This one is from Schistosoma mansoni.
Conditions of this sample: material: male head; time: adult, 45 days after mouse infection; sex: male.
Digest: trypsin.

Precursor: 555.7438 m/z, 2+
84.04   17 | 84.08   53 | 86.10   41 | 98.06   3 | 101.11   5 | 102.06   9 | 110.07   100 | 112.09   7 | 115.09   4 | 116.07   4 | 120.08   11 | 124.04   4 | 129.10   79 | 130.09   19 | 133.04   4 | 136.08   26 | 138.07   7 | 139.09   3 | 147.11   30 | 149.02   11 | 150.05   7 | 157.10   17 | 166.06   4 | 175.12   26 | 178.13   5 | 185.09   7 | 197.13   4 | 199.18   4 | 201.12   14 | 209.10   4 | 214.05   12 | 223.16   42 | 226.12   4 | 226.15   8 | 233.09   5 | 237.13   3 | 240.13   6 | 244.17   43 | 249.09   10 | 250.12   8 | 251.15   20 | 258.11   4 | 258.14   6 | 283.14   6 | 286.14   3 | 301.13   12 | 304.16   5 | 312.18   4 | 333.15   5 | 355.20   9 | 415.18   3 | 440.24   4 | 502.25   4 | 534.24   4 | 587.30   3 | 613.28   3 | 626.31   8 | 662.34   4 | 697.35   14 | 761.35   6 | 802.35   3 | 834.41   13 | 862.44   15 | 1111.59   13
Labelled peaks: y1-H2O 129.10, Imm-K-NH3 84.08, y2 244.17, y1 147.11, y1-NH3 130.09, Imm-E-H2O 84.04, b2 249.09, y3-H2O 355.20, Imm-E 102.06, y2-H2O 226.15, b2-CH4SO 185.09, y6 761.35, Imm-K 101.11, y4 502.25, y5-NH3 613.28, b3-CH4SO 286.14
Likeliest peptide: TM[+15.9949]TMQEEPK [very likely] or TMTM[+15.9949]QEEPK [long shot]
Modified residues: oxidation on M2 | Theoretical neutral mass: 1109.4733 Da | Species: Schistosoma mansoni